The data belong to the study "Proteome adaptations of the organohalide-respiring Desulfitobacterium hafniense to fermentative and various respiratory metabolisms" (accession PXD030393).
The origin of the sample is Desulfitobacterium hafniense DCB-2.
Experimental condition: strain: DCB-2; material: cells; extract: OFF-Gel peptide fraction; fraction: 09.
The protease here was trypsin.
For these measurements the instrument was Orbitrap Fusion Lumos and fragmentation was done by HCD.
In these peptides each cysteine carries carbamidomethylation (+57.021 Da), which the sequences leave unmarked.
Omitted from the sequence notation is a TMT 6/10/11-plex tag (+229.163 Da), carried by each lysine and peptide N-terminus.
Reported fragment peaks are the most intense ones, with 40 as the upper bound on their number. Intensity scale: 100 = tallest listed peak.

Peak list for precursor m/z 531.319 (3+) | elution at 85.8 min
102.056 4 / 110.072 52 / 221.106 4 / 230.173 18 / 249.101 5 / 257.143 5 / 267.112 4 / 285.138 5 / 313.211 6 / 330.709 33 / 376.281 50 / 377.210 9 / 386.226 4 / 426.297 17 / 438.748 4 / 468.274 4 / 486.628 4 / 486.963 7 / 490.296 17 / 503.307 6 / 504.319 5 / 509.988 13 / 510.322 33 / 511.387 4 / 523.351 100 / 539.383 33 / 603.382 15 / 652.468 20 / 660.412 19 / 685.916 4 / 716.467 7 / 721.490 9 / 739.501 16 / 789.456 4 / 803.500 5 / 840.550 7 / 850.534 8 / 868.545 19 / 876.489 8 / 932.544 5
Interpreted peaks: 376.28 y(1) +K | 523.35 y(2) +F | 660.41 y(3) +H | 330.71 y(3)²⁺ | 789.46 y(4) +E | 876.49 y(5) +S | 438.75 y(5)²⁺ | 377.21 b(1) +M[+15.9949] | 490.30 b(2) +L | 603.38 b(3) +L | 716.47 b(4) +L | 803.50 b(5) +S | 932.54 b(6) +E | 386.23 y(4)-H2O²⁺ | 426.30 b(2)-CH4SO | 539.38 b(3)-CH4SO | 652.47 b(4)-CH4SO | 739.50 b(5)-CH4SO | 868.55 b(6)-CH4SO | 509.99 p-CH4SO³⁺ | 249.10 internal EH-H2O | 257.14 internal HF-CO | 267.11 internal EH | 285.14 internal HF | 102.06 imm. E | 110.07 imm. H | 230.17 cleaved tag
Peptide candidates:
* M[+15.9949]LLLSEHFK, 0.99
Modified residues: oxidation on M1
Formula: C68[13C]8H124N14[15N]2O18S
Calculated monoisotopic mass: 1590.9209 Da
Matched intensity: 83%
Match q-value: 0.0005
Taxon: Desulfitobacterium hafniense
Precursor neutral mass: 1590.935 Da
Residues whose order the peaks leave open: none